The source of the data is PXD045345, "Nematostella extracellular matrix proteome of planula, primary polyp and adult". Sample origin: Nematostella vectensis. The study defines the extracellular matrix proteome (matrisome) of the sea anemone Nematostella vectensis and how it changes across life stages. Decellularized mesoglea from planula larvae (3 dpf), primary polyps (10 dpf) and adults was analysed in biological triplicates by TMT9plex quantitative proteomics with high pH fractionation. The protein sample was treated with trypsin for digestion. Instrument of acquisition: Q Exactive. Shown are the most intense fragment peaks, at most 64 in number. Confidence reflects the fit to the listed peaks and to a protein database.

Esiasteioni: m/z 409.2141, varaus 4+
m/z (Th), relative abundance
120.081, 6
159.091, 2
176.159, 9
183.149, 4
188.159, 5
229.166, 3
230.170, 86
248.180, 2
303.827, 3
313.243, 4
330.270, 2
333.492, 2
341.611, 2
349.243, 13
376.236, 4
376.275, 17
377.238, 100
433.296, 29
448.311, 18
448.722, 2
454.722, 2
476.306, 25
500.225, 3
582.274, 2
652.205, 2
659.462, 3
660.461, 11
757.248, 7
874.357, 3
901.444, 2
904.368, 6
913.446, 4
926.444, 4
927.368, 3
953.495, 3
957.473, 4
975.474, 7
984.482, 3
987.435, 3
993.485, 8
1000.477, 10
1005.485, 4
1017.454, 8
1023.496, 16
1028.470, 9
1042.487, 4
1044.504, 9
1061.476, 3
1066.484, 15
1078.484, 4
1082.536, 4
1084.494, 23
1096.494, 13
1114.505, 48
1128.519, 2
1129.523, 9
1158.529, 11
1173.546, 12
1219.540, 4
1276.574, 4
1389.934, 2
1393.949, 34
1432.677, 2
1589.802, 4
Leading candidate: [+229.1629]-FVPLC[+57.0215]TSEGK[+229.1629], carrying a calcium ion in place of two protons (+37.947 Da) at an undetermined site, high, 90%
Protein: Thyroglobulin type-1 domain-containing protein (NEMVEDRAFT_v1g113598, A7SCV6); Location: 76-85; Organism: Nematostella vectensis; Observed mass: 1632.827 Da
Peak assignments:
- 120.081: Imm-F
- 230.170: intact tag
- 349.243: a1
- 376.275: y1
- 377.238: b1
- 433.296: y2
- 448.311: a2
- 476.306: b2
- 582.274: y3-H2O
- 1061.476: y7
- 1158.529: y8